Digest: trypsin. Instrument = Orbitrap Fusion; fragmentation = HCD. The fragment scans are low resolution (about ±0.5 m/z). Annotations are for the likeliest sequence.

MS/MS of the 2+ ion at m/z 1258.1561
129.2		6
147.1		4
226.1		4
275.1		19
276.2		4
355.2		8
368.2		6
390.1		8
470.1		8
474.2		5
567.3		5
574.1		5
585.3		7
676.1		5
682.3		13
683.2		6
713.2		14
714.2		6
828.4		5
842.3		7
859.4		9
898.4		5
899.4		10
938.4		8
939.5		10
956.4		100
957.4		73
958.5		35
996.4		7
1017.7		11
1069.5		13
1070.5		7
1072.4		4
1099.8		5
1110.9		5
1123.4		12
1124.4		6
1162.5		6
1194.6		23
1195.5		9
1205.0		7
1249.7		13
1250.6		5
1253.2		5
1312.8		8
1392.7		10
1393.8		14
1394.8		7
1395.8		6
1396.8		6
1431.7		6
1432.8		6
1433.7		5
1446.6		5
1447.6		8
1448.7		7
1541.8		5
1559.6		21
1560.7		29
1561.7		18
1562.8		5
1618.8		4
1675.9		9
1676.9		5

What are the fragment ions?
y1+ 147.1
y3+ 275.1
y4+ 390.1
y9+ 859.4
y10+ 956.4
y11+ 1069.5
y14+ 1392.7
y24++ 1194.6
b3+ 226.1
b5+ 368.2
b8+ 713.2
b10+ 898.4
b12+ 1123.4
b15+ 1446.6
b16+ 1559.6
y9-NH3+ 842.3
y10-H2O+ 938.4
y10-NH3+ 939.5
b16-H2O+ 1541.8
b8+ isotope 714.2
y10+ isotope 957.4
y11+ isotope 1070.5
b12+ isotope 1124.4

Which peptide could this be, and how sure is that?
GAPAADDDKGPQPLLLPPSTALDGAK (0.99)

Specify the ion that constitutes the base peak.
m/z: 956.4 | Ion: y10+ | Description: the last 10 residues (PPSTALDGAK), charge 1+

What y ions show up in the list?
y1, y3, y4, y9, y10, y11, y14 and y24.

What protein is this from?
Forkhead box protein G1 (Foxg1, Q60987), residues 87 to 112.

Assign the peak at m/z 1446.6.
Identity of m/z 1446.6: b15+ - the first 15 residues (GAPAADDDKGPQPLL), charge 1+.